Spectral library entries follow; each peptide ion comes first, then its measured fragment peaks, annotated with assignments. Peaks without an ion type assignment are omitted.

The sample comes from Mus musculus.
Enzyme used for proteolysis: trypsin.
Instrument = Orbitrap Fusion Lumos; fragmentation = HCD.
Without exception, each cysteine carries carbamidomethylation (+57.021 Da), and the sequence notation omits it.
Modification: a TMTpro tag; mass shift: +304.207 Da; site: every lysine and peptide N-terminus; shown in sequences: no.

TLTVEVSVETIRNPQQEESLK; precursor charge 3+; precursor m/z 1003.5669
305.215 (654) <tag ion>, 406.262 (985) <b1>, 451.320 (999) <y1>, 501.335 (171) <b2-H2O>
519.347 (572) <b2>, 564.405 (299) <y2>, 620.394 (713) <b3>, 651.435 (584) <y3>
701.450 (155) <b4-H2O>, 719.464 (417) <b4>, 780.479 (228) <y4>, 816.983 (239) <b12 2+>
848.505 (752) <b5>, 909.527 (155) <y5>, 947.576 (493) <b6>, 997.892 (520) <parent-NH3 3+>
1016.597 (195) <b7-H2O>, 1081.093 (224) <y16 2+>, 1376.723 (206) <y9>
Est. probability: 99%

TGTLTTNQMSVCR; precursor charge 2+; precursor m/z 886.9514
175.119 (893) <y1>, 305.215 (627) <tag ion>, 318.123 (656) <y2-NH3>, 335.150 (269) <y2>
406.262 (602) <b1>, 521.252 (305) <y4>, 536.338 (253) <a3>, 564.332 (608) <b3>
652.289 (369) <y5>, 677.416 (658) <b4>, 778.464 (453) <b5>, 780.351 (307) <y6>
877.371 (261) <y7-NH3>, 877.946 (743) <parent-H2O 2+>, 879.511 (313) <b6>, 894.393 (388) <y7>
993.556 (345) <b7>, 995.443 (466) <y8>, 1096.487 (896) <y9>, 1209.570 (462) <y10>
1367.644 (999) <y12>
Est. probability: 99%

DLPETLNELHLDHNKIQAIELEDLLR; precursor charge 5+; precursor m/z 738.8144
110.071 (125) <imm. H>, 175.119 (186) <y1>, 187.144 (63) <internal-TL-CO>, 215.139 (66) <internal-TL>
227.102 (75) <internal-PE>, 243.134 (59) <internal-EL>, 305.214 (147) <tag ion>, 401.288 (217) <y3>
420.242 (487) <b1>, 505.328 (59) <a2>, 516.315 (117) <y4>, 533.326 (999) <b2>
645.356 (136) <y5>, 758.439 (177) <y6>, 759.422 (304) <b4>, 842.458 (143) <b5-H2O>
847.954 (55) <b12 2+>, 860.471 (207) <b5>, 869.477 (56) <y7-H2O>, 887.482 (274) <y7>
930.049 (57) <y13 2+>, 978.212 (76) <b20 3+>, 1000.569 (117) <y8>, 1071.605 (181) <y9>
1182.643 (85) <y10-NH3>, 1199.657 (121) <y10>
Est. probability: 99%

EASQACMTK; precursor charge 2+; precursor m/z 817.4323
305.214 (443) <tag ion>, 406.263 (237) <a1>, 434.257 (999) <b1>, 451.321 (863) <y1>
505.294 (478) <b2>, 552.369 (406) <y2>, 592.330 (304) <b3>, 692.392 (247) <a4>
720.386 (910) <b4>, 791.418 (587) <b5>, 843.441 (588) <y4>, 914.477 (663) <y5>
923.455 (306) <a6>, 951.452 (322) <b6>, 1082.495 (321) <b7>, 1183.547 (258) <b8>
1200.599 (382) <y8>
Est. probability: 99%

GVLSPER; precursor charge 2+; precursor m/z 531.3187
175.119 (999) <y1>, 305.213 (175) <tag ion>, 362.235 (120) <b1>, 384.188 (511) <y3-NH3>
401.213 (156) <y3>, 461.305 (336) <b2>, 471.220 (129) <y4-NH3>, 488.248 (125) <y4>
522.312 (114) <parent-H2O 2+>, 574.389 (450) <b3>, 643.411 (223) <b4-H2O>, 661.422 (600) <b4>
Est. probability: 85%
Lower-ranked matches: GVISPER (confidence 10%)